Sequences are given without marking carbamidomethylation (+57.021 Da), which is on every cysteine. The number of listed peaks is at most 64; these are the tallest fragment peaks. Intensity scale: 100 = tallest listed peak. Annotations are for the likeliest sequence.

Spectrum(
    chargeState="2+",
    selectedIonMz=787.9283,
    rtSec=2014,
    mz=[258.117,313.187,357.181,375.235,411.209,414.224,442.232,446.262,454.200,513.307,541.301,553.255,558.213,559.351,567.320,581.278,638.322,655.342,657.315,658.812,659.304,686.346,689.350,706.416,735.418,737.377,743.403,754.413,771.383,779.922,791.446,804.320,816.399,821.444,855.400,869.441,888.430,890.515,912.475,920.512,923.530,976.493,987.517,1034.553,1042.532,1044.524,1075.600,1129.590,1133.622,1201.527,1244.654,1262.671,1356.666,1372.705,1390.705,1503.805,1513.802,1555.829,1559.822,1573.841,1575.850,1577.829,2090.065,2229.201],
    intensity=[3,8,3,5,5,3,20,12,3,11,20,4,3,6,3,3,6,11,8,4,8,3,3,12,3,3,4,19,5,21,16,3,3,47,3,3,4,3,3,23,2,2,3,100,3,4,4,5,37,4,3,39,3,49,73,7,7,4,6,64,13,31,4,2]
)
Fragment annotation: {"446.26": "y4", "559.35": "y5 +L", "706.42": "y6 +F", "821.44": "y7 +D", "920.51": "y8 +V", "1034.55": "y9 +N", "1133.62": "y10 +V", "567.32": "y10++", "1262.67": "y11 +E", "1503.81": "y13 +LQ", "313.19": "b3 +ALQ", "442.23": "b4 +E", "541.30": "b5 +V", "655.34": "b6 +N", "754.41": "b7 +V", "869.44": "b8 +D", "1129.59": "b10 +FL", "1244.65": "y11-H2O", "1372.71": "y12-H2O", "743.40": "y13-H2O++", "638.32": "b6-NH3", "737.38": "b7-NH3", "513.31": "a5", "357.18": "internal-QEV"}
Suggested sequence: ALQEVNVDFLAVEK 0.99
Share of listed intensity explained: 56%; Cleavages seen: 9 of 13; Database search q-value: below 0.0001; Precursor neutral mass: 1573.842 Da; Order not shown by the fragments: L2-Q3, A11-K14

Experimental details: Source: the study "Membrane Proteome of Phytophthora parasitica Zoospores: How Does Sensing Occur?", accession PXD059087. The biological material was derived from Phytophthora nicotianae. Experimental condition: material: zoospore flagella membrane fraction; time: zoospore stage; medium: V8 liquid medium, then 2% water agar for 7 days, zoospores released in water; extract: membrane-enriched (Mem-PER), SDS-PAGE gel band in-gel tryptic digest. The protease used was trypsin. MS instrument: timsTOF Pro.